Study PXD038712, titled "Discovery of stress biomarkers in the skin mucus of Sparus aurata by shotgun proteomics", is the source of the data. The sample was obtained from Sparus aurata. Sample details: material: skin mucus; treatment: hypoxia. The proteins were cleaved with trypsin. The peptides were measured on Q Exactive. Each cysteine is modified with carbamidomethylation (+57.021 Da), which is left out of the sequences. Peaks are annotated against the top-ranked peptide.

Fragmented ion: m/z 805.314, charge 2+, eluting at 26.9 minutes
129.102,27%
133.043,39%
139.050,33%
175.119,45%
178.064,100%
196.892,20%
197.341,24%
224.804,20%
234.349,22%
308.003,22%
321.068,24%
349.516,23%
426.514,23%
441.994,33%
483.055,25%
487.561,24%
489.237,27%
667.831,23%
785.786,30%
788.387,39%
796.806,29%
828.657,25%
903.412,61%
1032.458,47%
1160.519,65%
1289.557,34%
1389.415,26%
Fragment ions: 175.119 -> y1; 489.237 -> y4; 788.387 -> y7; 903.412 -> y8; 1032.458 -> y9; 1160.519 -> y11; 1289.557 -> y12; 321.068 -> b2; 133.043 -> a1; 796.806 -> precursor-NH3++
Assignment: CCEGAEDADINAER, probability 0.99
Modified residues: only the fixed ones; Bond coverage: 7 of 13; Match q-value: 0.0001; Protein: ADP-ribosylhydrolase ARH3 (ADPRS, A0A671XLQ6); Stretches of unproven order: G4-A5, A8-I10, N11-E13